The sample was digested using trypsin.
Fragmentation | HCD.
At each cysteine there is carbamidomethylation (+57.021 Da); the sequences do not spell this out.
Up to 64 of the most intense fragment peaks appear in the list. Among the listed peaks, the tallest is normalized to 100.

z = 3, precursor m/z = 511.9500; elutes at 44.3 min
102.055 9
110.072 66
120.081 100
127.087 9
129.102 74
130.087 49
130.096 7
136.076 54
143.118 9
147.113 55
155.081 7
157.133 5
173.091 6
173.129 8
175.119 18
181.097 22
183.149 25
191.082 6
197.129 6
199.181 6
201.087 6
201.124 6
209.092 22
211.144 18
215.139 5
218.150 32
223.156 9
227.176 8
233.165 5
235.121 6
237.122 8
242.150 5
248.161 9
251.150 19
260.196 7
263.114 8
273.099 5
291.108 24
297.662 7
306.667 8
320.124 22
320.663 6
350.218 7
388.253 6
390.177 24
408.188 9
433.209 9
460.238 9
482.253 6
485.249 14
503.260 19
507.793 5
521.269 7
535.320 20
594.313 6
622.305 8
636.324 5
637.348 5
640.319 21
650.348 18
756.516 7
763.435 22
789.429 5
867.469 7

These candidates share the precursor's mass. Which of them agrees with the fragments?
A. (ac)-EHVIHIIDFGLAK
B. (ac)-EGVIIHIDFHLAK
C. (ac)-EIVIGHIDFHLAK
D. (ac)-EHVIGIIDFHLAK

Choose A, (ac)-EHVIHIIDFGLAK. b and y ion matches: 8 for A, 2 for B, 2 for C and 4 for D.

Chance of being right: 99%
Assignments:
102.055 → immonium E
110.072 → immonium H
120.081 → immonium F
129.102 → y1-H2O
130.087 → y1-NH3
147.113 → y1
199.181 → internal-II-CO
201.124 → y2-NH3
218.150 → y2
223.156 → internal-IH-CO
227.176 → internal-II
242.150 → internal-GLA
251.150 → internal-IH
291.108 → b2-H2O
320.124 → internal-DFG
320.663 → b5-H2O++
350.218 → internal-HVI
388.253 → y4
390.177 → b3-H2O
408.188 → b3
433.209 → internal-IDFG
503.260 → b4-H2O
521.269 → b4
535.320 → y5
640.319 → b5-H2O
650.348 → y6
763.435 → y7